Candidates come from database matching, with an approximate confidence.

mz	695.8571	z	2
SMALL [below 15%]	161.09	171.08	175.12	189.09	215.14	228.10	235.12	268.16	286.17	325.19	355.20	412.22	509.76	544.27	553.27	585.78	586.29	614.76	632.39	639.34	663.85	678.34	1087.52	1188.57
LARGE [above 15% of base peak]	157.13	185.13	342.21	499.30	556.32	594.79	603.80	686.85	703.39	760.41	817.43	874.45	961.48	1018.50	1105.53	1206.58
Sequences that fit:
1) AITSGSGGGFGPGGIR - 0.99
Modifications: none; Elemental formula: C59H95N19O20; Mass error: -0.3 ppm; Share of listed intensity explained: 92%; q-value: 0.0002; Measured neutral mass: 1389.700 Da; Residues whose order the peaks leave open: A1-I2, P12-I15
Assigned peaks:
| m/z | ion |
|---|---|
| 1206.58 | y14 |
| 1018.50 | y12 |
| 874.45 | y10 |
| 1105.53 | y13 |
| 961.48 | y11 |
| 556.32 | y6 |
| 157.13 | a2 |
| 817.43 | y9 |
| 185.13 | b2 |
| 760.41 | y8 |
| 499.30 | y5 |
| 594.79 | y14-H2O^2 |
| 703.39 | y7 |
| 603.80 | y14^2 |
| 686.85 | parent-H2O^2 |
| 286.17 | b3 |
| 175.12 | y1 |
| 509.76 | y12^2 |
| 1188.57 | y14-H2O |
| 171.08 | internal TS-H2O |
| 355.20 | b4-H2O |
| 553.27 | y13^2 |
| 268.16 | b3-H2O |
| 1087.52 | y13-H2O |
| 189.09 | internal TS |
| 544.27 | y13-H2O^2 |
| 215.14 | internal IT |
| 161.09 | internal TS-CO |
| 412.22 | b5-H2O |
| 325.19 | internal PGGI |

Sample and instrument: Species of origin: Arabidopsis thaliana. Protein digestion was performed with trypsin. The spectra were recorded on Q Exactive.